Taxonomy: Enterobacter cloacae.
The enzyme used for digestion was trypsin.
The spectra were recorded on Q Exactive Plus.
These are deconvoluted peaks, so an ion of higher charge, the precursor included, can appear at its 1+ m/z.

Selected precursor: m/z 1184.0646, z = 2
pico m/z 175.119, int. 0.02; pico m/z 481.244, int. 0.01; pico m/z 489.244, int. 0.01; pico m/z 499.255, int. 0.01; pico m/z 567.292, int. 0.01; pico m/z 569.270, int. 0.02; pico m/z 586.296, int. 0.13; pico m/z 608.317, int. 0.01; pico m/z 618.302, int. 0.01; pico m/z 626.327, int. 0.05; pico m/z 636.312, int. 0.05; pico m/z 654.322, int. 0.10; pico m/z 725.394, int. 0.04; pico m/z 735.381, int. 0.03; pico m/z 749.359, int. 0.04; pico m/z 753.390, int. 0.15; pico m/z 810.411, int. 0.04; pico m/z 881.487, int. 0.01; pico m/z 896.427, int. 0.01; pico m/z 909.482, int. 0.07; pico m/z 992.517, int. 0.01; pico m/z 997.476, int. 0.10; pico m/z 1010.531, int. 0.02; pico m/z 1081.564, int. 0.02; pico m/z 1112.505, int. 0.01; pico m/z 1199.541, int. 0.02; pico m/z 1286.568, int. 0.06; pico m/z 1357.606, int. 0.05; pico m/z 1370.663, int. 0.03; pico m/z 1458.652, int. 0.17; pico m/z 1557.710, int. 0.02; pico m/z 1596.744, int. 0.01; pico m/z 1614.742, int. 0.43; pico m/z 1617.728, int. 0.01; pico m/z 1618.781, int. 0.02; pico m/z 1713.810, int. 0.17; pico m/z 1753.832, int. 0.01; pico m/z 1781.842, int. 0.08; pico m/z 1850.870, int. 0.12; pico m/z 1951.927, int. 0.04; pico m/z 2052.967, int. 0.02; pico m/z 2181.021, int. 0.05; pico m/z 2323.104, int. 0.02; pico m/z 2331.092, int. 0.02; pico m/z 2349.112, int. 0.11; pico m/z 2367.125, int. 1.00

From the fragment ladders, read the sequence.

Neutral mass 2366.115 Da (precursor m/z 1184.0646, 2+).

y-ion series, C-terminus onward, starting at 19.018 (water plus a proton):
y1 175.119: +156.101 = R
y? 489.244: +314.125 = a gap that fits Q + W (order open)
y? 586.296: +97.052 = P
y? 749.359: +163.063 = Y
y? 896.427: +147.068 = F
y? 997.476: +101.049 = T
y? 1112.505: +115.029 = D
y? 1199.541: +87.036 = S
y? 1286.568: +87.027 = S
y? 1357.606: +71.038 = A
y? 1458.652: +101.046 = T
y? 1557.710: +99.058 = V
y? 1614.742: +57.032 = G
y? 1713.810: +99.068 = V
y? 1850.870: +137.060 = H
y? 1951.927: +101.057 = T
y? 2052.967: +101.040 = T
y? 2181.021: +128.054 = a gap that fits Q, or A + G (order open)
Subtract the last y ion from the whole peptide (MH+): 186.10 = a gap that fits S + V (order open)

The b-ion series, read from the N-terminus, with a start of 1.007 (one proton):
b? 654.322: +653.315 = unidentified residues
b? 753.390: +99.068 = V
b? 810.411: +57.021 = G
b? 909.482: +99.071 = V
b? 1010.531: +101.049 = T
b? 1081.564: +71.033 = A
b? 1370.663: +289.099 = unidentified residues
b? 1618.781: +248.118 = a gap that fits F + T (order open)
b? 1781.842: +163.061 = Y

Together the steps give [186.10 Da][128.054 Da]TTHVGVTASSDTFYP[314.125 Da]R, with each open stretch written as its mass.

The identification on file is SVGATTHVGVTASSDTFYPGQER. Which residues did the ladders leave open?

186.10 Da is SV, whose residues add up to 186.100.
128.054 Da is GA, whose residues add up to 128.059.
314.125 Da is GQE, whose residues add up to 314.123.
Calculated mass 2366.114 Da; observed 2366.115 Da.

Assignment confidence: 99%
Ion assignments:
| m/z | ion |
|---|---|
| 175.119 | y1 |
| 489.244 | y4 |
| 586.296 | y5 |
| 749.359 | y6 |
| 896.427 | y7 |
| 997.476 | y8 |
| 1112.505 | y9 |
| 1199.541 | y10 |
| 1286.568 | y11 |
| 1357.606 | y12 |
| 1458.652 | y13 |
| 1557.710 | y14 |
| 1614.742 | y15 |
| 1713.810 | y16 |
| 1850.870 | y17 |
| 1951.927 | y18 |
| 2052.967 | y19 |
| 2181.021 | y21 |
| 654.322 | b7 |
| 753.390 | b8 |
| 810.411 | b9 |
| 909.482 | b10 |
| 1010.531 | b11 |
| 1081.564 | b12 |
| 1370.663 | b15 |
| 1618.781 | b17 |
| 1781.842 | b18 |
| 569.270 | y5-17 |
| 1596.744 | y15-18 |
| 499.255 | b6-18 |
| 636.312 | b7-18 |
| 735.381 | b8-18 |
| 992.517 | b11-18 |
| 626.327 | a7 |
| 725.394 | a8 |
| 881.487 | a10 |
| 2367.125 | precursor |